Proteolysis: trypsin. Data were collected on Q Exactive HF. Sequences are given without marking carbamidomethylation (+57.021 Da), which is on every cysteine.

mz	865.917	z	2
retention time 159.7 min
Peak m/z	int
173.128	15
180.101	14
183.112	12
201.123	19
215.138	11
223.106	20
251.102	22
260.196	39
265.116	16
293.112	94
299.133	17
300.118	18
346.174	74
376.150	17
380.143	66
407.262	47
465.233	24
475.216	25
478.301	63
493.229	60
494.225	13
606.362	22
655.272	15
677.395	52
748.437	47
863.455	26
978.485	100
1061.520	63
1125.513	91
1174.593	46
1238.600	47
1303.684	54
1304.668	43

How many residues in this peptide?
15 residues.

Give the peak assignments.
[(260.196, "y2 +LK"), (407.262, "y3 +F"), (478.301, "y4 +A"), (606.362, "y5 +Q"), (677.395, "y6 +A"), (748.437, "y7 +A"), (863.455, "y8 +D"), (978.485, "y9 +D"), (1125.513, "y10 +M(ox)"), (1238.600, "y11 +I"), (201.123, "b2 +LS"), (493.229, "b4 +YE"), (1061.520, "y10-CH4SO"), (183.112, "b2-H2O"), (346.174, "b3-H2O"), (475.216, "b4-H2O"), (173.128, "a2"), (465.233, "a4"), (223.106, "int SY-CO"), (251.102, "int SY"), (265.116, "int YE-CO"), (293.112, "int YE"), (376.150, "int IM(ox)D"), (380.143, "int SYE")]

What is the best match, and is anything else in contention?
LSYEIM(ox)DDAAQAFLK - 99%